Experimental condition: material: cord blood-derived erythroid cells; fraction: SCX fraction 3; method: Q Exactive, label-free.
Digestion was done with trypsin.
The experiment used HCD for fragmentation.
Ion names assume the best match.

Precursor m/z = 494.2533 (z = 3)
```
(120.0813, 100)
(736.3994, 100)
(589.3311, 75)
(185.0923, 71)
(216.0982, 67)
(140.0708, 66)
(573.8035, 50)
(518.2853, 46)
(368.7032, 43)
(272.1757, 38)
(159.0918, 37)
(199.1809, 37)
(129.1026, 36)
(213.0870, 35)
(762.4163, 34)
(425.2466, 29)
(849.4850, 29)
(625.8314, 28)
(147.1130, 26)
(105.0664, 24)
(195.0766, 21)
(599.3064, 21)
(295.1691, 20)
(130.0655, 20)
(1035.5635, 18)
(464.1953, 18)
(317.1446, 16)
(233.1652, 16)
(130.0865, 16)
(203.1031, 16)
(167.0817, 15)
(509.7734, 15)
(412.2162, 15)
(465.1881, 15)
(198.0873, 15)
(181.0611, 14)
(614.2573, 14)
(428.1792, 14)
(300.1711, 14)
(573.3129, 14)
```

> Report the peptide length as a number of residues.
It has 12 residues.

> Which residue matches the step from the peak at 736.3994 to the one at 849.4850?
The step is 113.0856; leucine or isoleucine (L/I) has residue mass 113.0841 and matches it.

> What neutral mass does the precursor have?
1479.738 Da, where the mass equals 3 times (m/z − 1.00728).

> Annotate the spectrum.
y1 +K: 147.1130
y5: 589.3311
y5++: 295.1691
y6 +F: 736.3994
y6++: 368.7032
y7 +L: 849.4850
y7++: 425.2466
y8 +W: 1035.5635
y8++: 518.2853
y10++ +SQ: 625.8314
y1-H2O: 129.1026
y1-NH3: 130.0865
y8-NH3++: 509.7734
y9-H2O++: 573.3129
y9-NH3++: 573.8035
b2-H2O: 213.0870
b4-H2O: 428.1792
b5-H2O: 614.2573
a2: 203.1031
int. SQ-H2O: 198.0873
int. SQ: 216.0982
int. WL-CO: 272.1757
int. WL: 300.1711
int. TSQ: 317.1446
F immonium: 120.0813
W immonium: 159.0918

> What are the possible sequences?
- ETSQWLFGEQKK 99%

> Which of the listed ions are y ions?
y1, y5, y6, y7, y8 and y10.

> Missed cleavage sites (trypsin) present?
Number missed: 1, directly after K11.

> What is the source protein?
Hemogen (HEMGN, Q9BXL5), residues 51 to 62.